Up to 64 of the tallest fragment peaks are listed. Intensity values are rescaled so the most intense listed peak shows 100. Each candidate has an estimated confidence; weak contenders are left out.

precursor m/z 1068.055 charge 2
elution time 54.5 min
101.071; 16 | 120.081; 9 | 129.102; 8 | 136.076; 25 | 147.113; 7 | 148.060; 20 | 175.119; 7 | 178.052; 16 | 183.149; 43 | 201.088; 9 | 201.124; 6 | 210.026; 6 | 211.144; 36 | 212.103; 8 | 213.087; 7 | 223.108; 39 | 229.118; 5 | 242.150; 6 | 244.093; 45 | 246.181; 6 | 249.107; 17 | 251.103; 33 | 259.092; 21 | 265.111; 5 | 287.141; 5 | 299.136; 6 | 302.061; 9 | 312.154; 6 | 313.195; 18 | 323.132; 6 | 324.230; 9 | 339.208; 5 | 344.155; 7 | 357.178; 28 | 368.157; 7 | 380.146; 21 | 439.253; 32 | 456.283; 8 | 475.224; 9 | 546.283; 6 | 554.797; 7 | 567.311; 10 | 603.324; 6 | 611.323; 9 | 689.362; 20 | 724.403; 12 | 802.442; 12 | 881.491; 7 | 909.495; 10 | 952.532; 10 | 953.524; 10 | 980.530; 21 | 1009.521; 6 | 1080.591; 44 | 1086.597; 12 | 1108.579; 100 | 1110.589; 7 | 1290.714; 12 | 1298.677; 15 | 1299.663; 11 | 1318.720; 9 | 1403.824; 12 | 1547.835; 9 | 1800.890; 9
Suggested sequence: VGRPSNIGQAQPIIDQLAEE
Assignment confidence: high, 90%
Lower-ranked matches: none
PTMs: none | Formula: C91H151N27O32 | Intensity explained: 43% | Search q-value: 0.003 | From protein: Poly(U)-binding-splicing factor PUF60 (Puf60, Q3UEB3) | Species: Mus musculus | Precursor neutral mass: 2134.095 Da | Residues the ladder does not order: V1-R3, P4-N6, G8-Q9, I14-E19
Fragment ions: 1108.579 = b11 | 1080.591 = a11 | 439.253 = internal-PIID | 357.178 = internal-IDQ | 259.092 = y2-H2O | 980.530 = b10 | 148.060 = y1 | 313.195 = b3 | 101.071 = imm. Q | 724.403 = b7 | 909.495 = b9 | 567.311 = internal-PIIDQ | 952.532 = a10 | 1318.720 = b13 | 611.323 = b6 | 324.230 = internal-PII | 129.102 = a2 | 881.491 = a9 | 554.797 = b11 2+ | 1009.521 = y9-H2O | 299.136 = internal-PSN | 603.324 = b12 2+ | 546.283 = b11-NH3 2+

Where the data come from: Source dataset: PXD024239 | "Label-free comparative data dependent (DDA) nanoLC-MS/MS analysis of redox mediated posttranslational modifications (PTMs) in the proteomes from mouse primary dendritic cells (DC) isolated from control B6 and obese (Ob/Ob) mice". Sample origin: Mus musculus. The study asks whether obesity and type 2 diabetes-like metabolic conditions increase glycation, glycoxidation and carbonylation of proteins in antigen presenting cells. Dendritic cells were isolated from leptin-deficient Ob/Ob mice and age-matched C57BL/6 controls in biological triplicates, and label-free bottom-up proteomics mapped redox-mediated post-translational modifications. The protease used was trypsin. Instrument of acquisition: Q Exactive HF.